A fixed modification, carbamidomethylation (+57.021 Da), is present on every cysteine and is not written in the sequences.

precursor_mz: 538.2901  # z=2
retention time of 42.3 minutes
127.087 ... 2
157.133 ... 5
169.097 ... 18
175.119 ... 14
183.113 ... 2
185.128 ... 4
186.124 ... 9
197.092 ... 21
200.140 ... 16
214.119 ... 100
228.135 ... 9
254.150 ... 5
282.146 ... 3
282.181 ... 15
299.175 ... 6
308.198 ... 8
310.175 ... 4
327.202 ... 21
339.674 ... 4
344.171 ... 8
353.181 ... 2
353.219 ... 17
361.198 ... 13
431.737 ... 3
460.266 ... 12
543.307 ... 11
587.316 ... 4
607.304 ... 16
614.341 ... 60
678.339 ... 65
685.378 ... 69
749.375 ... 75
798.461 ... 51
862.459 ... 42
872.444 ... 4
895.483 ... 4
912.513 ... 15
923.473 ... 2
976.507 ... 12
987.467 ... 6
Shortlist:
1. VNLAAM[Oxidation]VWR, 0.99
Bonds covered: 8 of 8; Neutral mass: 1074.566 Da; Order not fixed by the main ion series: none
Matched peaks:
int(LA-CO)	157.133
y1	175.119
int(LA)	185.128
a2	186.124
b2-NH3	197.092
int(NL-CO)	200.140
b2	214.119
int(NL)	228.135
b3-NH3	310.175
b3	327.202
y5^2+	339.674
y2-NH3	344.171
y2	361.198
y7^2+	431.737
y3	460.266
y4-CH4SO	543.307
y4	607.304
y5-CH4SO	614.341
y5	678.339
y6-CH4SO	685.378
y6	749.375
y7-CH4SO	798.461
y7	862.459
y8	976.507

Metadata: This sample is of Homo sapiens origin. Digestion enzyme: trypsin. Fragmentation technique: HCD.